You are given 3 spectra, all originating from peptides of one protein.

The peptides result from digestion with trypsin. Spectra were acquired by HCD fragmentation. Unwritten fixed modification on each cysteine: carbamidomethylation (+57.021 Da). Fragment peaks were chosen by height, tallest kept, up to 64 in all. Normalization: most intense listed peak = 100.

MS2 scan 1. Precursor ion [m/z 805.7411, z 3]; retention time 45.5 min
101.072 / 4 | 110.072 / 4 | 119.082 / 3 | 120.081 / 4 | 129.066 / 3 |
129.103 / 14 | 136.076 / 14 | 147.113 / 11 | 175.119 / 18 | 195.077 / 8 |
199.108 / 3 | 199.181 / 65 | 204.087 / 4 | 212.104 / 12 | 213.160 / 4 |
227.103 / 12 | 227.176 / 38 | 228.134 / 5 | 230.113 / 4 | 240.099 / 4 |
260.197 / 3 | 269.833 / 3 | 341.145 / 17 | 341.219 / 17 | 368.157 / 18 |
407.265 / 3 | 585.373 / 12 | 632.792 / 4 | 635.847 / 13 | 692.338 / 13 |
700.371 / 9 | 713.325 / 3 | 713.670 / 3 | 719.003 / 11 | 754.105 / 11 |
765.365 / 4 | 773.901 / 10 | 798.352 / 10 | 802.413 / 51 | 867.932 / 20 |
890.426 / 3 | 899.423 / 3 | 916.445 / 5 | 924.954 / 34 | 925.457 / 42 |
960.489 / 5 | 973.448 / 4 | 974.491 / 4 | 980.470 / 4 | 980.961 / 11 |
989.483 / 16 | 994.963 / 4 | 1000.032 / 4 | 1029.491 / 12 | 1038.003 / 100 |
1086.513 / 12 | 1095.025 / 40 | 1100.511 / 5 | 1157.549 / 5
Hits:
1. LINPENMGFEQSGQREPLTVR: 99%
Peak assignments: imm(Q) (101.072) | imm(F) (120.081) | y1+ (175.119) | PE-CO internal (199.108) | a2+ (199.181) | NP internal (212.104) | PE internal (227.103) | b2+ (227.176) | IN internal (228.134) | NPE internal (341.145) | b3+ (341.219) | y5+ (585.373) | y11++ (635.847) | y18+++ (692.338) | y12++ (700.371) | y13++ (773.901) | y14++ (802.413) | y15++ (867.932) | y16-NH3++ (916.445) | y16++ (924.954) | y16++ isotope (925.457) | y17-H2O++ (980.470) | y17-NH3++ (980.961) | y17++ (989.483) | y18-NH3++ (1029.491) | y18++ (1038.003) | y19-NH3++ (1086.513) | y19++ (1095.025)

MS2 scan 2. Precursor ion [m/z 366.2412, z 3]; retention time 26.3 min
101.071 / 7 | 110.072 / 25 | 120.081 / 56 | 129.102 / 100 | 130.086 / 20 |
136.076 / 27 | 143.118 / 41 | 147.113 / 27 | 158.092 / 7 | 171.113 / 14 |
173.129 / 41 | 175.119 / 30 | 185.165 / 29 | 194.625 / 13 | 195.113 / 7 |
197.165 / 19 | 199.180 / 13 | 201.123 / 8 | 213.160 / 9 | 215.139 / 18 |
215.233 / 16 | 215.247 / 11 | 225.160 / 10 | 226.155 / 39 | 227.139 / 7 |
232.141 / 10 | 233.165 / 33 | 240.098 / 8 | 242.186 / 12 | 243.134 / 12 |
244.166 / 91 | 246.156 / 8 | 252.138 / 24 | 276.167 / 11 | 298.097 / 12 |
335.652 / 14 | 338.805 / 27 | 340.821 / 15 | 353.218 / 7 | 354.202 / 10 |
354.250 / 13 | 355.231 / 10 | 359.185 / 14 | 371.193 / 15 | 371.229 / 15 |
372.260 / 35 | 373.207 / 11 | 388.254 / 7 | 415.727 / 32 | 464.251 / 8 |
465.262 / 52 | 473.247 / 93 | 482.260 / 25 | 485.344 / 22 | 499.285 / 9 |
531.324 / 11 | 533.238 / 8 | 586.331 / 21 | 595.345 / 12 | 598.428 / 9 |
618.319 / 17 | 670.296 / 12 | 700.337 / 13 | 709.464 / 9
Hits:
1. KLEQLIKPK: 99%
Peak assignments: imm(Q) (101.071) | y1-H2O+ (129.102) | y1-NH3+ (130.086) | y1+ (147.113) | b2-NH3+ (225.160) | y2-H2O+ (226.155) | y2-NH3+ (227.139) | b2+ (242.186) | y2+ (244.166) | b3-H2O+ (353.218) | b3-NH3+ (354.202) | y3-H2O+ (354.250) | y3-NH3+ (355.231) | LEQ internal (371.193) | b3+ (371.229) | y3+ (372.260) | b4-NH3+ (482.260) | y4+ (485.344) | b4+ (499.285) | b5-NH3+ (595.345) | y5+ (598.428) | y6-NH3+ (709.464)

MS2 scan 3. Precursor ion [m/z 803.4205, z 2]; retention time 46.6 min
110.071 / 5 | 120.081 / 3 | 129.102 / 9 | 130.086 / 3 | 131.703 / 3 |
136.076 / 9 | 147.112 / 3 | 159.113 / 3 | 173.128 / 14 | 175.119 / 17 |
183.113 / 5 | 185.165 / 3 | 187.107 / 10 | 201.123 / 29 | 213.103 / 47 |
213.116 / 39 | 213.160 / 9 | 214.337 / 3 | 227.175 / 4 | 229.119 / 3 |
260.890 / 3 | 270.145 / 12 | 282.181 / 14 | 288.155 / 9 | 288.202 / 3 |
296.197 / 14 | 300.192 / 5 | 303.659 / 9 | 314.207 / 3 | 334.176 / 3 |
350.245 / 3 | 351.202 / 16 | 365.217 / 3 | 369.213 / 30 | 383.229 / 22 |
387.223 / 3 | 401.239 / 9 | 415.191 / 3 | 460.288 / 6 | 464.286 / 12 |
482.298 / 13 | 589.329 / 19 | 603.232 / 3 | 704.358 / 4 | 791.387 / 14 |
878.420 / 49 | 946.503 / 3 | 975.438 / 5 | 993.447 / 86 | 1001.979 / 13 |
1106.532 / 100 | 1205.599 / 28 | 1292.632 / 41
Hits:
1. LSISVIDSSDEATIR: 99%
Peak assignments: SV-CO internal (159.113) | a2+ (173.128) | y1+ (175.119) | b2-H2O+ (183.113) | VI-CO internal (185.165) | SV internal (187.107) | b2+ (201.123) | VI internal (213.160) | ID internal (229.119) | SIS-H2O internal (270.145) | ISV-H2O internal (282.181) | SIS internal (288.155) | y2+ (288.202) | b3-H2O+ (296.197) | ISV internal (300.192) | b3+ (314.207) | b4-H2O+ (383.229) | SISV internal (387.223) | b4+ (401.239) | y4+ (460.288) | b5-H2O+ (482.298) | y5+ (589.329) | y6+ (704.358) | y7+ (791.387) | y8+ (878.420) | y9-H2O+ (975.438) | y9+ (993.447) | y10+ (1106.532) | y11+ (1205.599) | y12+ (1292.632)

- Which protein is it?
  Sacsin (SACS, Q9NZJ4, Homo sapiens).